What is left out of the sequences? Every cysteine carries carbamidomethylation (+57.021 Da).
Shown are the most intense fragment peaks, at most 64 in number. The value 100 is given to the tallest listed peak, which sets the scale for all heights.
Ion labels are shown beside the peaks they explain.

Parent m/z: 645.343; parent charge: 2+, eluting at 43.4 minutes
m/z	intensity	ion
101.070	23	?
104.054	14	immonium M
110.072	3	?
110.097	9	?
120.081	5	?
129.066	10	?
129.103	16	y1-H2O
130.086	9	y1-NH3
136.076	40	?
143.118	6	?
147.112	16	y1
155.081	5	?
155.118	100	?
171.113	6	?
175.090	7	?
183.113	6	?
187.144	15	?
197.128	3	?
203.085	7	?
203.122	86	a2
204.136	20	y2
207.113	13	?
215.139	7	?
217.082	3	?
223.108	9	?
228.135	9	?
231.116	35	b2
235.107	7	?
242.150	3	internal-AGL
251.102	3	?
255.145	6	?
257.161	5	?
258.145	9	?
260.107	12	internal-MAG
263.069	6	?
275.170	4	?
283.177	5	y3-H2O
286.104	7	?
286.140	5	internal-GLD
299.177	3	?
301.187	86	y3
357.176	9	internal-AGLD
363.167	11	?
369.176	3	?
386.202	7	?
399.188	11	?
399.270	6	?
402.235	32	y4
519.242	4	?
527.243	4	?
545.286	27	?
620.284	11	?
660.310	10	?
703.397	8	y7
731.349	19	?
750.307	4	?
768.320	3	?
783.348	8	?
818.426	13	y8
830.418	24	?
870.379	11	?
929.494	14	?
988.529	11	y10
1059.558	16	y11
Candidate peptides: {"VMAGLDSTITPGK": "99%"}
Modifications: none | Molecular formula: C55H96N14O19S | Monoisotopic mass: 1288.6697 Da | Matched intensity: 44% | Cleavages seen: 8 of 12 | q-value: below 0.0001 | Protein match: Oxidoreductase, short chain dehydrogenase/reductase family protein (FUT82_04375, A0A0B7GW07) | Location: 208-220 | Precursor neutral mass: 1288.671 Da
Further peaks fit a co-eluting peptide: TIM[Oxidation]DYGAVAGASYTDEQK, charge 3, m/z 645.96; its peaks: b2 215.139, y2 275.170, y4 519.242, y5 620.284, b7 768.320, y6 783.348, y7 870.379

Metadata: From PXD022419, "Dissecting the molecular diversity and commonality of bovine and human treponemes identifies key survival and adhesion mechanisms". Conditions of this sample: material: cell pellet. The enzyme used for digestion was trypsin. Instrument of acquisition: Q Exactive.